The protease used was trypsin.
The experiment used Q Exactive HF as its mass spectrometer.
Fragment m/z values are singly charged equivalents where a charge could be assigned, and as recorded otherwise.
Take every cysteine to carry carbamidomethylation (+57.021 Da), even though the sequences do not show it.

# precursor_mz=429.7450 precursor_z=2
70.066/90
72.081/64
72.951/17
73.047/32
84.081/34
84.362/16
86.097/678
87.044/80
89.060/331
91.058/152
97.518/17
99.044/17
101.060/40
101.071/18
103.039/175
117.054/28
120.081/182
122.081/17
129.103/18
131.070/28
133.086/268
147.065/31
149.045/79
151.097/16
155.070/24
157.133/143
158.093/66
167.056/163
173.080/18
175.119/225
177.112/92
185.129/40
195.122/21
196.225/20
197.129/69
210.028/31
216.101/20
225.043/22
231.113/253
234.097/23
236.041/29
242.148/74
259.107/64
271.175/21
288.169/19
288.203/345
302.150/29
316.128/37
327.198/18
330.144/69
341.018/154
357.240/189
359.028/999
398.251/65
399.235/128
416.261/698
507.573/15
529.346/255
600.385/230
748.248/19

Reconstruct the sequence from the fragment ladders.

Given a precursor m/z of 429.7450 and a charge of 2+, the neutral mass equals 857.475 Da.

y ions, from the C-terminus, starting at water plus a proton (19.018):
y1 175.119: +156.101 = R
y2 288.203: +113.084 = L/I
y3 416.261: +128.058 = Q
y4 529.346: +113.085 = L/I
y5 600.385: +71.039 = A
Whole peptide (MH+) minus the last y ion: 258.10 = maybe E + E

From the N-terminus, the b series, with one proton (1.007) as its origin:
b2 259.107: +258.100 = maybe E + E
b3 330.144: +71.037 = A

These steps get as far as <gap 258.100>ALQLR, leaving the gaps open. Mass does not tell L from I, so L stands for either.

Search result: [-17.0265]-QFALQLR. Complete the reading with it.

Gap 258.100 -> [-17.0265]-QF (258.100)
The peptide's calculated mass is 857.476 Da.

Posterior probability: 0.99
Assigned peaks: 86.10 is imm(L/I), 101.07 is imm(Q), 120.08 is imm(F), 157.13 is int AL-CO, 158.09 is y1-NH3, 175.12 is y1, 185.13 is int AL, 231.11 is a2, 242.15 is int LQ, 259.11 is b2, 271.18 is y2-NH3, 288.20 is y2, 302.15 is a3, 330.14 is b3, 398.25 is y3-H2O, 399.24 is y3-NH3, 416.26 is y3, 529.35 is y4, 600.39 is y5